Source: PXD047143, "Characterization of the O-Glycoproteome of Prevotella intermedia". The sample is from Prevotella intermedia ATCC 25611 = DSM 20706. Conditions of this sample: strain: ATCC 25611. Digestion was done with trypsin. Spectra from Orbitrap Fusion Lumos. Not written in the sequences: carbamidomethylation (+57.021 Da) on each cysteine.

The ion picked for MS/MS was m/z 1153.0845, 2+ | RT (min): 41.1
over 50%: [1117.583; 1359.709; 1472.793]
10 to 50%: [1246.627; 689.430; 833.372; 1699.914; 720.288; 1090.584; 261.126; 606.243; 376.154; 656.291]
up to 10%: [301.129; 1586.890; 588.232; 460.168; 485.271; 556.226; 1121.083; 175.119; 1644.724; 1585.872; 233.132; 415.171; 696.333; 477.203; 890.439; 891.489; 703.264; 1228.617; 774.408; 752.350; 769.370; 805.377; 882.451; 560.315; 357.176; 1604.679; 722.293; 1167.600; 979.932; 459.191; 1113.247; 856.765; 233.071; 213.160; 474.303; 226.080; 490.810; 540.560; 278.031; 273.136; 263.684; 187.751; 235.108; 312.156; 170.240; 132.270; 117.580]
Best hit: M(ox)LDTENIIIEPESDKSSVLR
Match confidence: 0.99
Runners-up: none in contention
Calculated mass: 2304.1519 Da
Cleavages seen: 13 of 19
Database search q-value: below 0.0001
Organism: Prevotella intermedia
Neutral mass: 2304.154 Da
Order not fixed by the main ion series: M1-L2, P11-E12, S13-D14, K15-S16, S17-L19
Peak labels:
1117.58 y10
1359.71 y12
1472.79 y13
1246.63 y11
689.43 y6
833.37 b7
1699.91 y15
720.29 b6
261.13 b2
606.24 b5
376.15 b3
656.29 b6-CH4SO
588.23 b5-H2O
460.17 internal DTEN
1121.08 parent-CH4SO++
175.12 y1
1585.87 y14
233.13 a2
477.20 b4
891.49 y8
703.26 b6-NH3
1228.62 y11-H2O
769.37 b7-CH4SO
805.38 a7
882.45 b8-CH4SO
357.18 internal ENI
459.19 b4-H2O
213.16 internal VL
474.30 y4
312.16 b3-CH4SO